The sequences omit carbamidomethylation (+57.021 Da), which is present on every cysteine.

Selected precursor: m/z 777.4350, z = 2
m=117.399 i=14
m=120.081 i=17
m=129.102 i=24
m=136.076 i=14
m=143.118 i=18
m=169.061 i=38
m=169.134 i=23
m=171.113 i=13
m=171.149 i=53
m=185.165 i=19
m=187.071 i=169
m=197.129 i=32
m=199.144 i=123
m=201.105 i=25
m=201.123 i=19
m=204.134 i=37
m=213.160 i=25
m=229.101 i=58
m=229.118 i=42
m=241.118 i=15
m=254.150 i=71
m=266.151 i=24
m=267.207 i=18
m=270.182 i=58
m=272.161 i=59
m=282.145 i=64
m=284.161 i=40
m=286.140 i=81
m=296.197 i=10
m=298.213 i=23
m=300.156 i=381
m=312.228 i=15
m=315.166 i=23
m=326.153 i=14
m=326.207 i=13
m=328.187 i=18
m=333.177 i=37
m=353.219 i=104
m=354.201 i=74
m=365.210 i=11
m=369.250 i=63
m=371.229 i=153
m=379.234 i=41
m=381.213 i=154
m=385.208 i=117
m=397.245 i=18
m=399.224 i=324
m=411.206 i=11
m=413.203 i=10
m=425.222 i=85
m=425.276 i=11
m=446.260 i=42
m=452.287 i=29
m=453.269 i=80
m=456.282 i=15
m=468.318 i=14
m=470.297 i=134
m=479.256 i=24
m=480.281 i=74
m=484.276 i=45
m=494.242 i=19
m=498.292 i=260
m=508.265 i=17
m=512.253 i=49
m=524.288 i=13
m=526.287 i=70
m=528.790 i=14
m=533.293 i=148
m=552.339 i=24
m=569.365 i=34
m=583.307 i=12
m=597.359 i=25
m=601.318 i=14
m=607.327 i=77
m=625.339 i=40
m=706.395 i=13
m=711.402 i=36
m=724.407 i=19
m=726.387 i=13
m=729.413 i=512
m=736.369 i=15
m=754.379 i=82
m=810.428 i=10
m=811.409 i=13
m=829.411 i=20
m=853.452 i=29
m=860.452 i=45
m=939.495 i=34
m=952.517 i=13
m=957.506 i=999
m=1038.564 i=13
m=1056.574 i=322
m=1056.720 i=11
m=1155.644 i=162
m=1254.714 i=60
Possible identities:
- EGIVVVPMPVSIEGK - firm
PTMs: none
Monoisotopic mass: 1552.8535 Da
Neutral mass: 1552.855 Da
Peaks accounted for: 129.102 (y1-H2O) | 143.118 (int GI-CO) | 169.061 (b2-H2O) | 169.134 (int VP-CO) | 171.113 (int GI) | 171.149 (int VV-CO) | 185.165 (int IV-CO) | 187.071 (b2) | 197.129 (int VP) | 199.144 (int VV) | 201.105 (int PM-CO) | 201.123 (int SI) | 204.134 (y2) | 213.160 (int IV) | 229.101 (int PM) | 266.151 (int PVS-H2O) | 270.182 (int GIV) | 272.161 (a3) | 282.145 (b3-H2O) | 284.161 (int PVS) | 296.197 (int VVP) | 298.213 (int VVV) | 300.156 (b3) | 312.228 (int IVV) | 315.166 (y3-H2O) | 326.153 (int PMP) | 333.177 (y3) | 365.210 (y7(2+)) | 369.250 (int GIVV) | 371.229 (a4) | 381.213 (b4-H2O) | 397.245 (int PVSI) | 399.224 (b4) | 425.222 (int VPMP) | 446.260 (y4) | 470.297 (a5) | 479.256 (y9(2+)) | 480.281 (b5-H2O) | 498.292 (b5) | 512.253 (int PMPVS) | 526.287 (int PVSIE) | 528.790 (y10(2+)) | 533.293 (y5) | 569.365 (a6) | 583.307 (int PVSIEG) | 597.359 (b6) | 625.339 (int PMPVSI) | 711.402 (y7-H2O) | 729.413 (y7) | 860.452 (y8) | 939.495 (y9-H2O) | 957.506 (y9) | 1038.564 (y10-H2O) | 1056.574 (y10) | 1155.644 (y11) | 1254.714 (y12)

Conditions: Digestion: trypsin. Instrument: Orbitrap Exploris 480; fragmentation: HCD.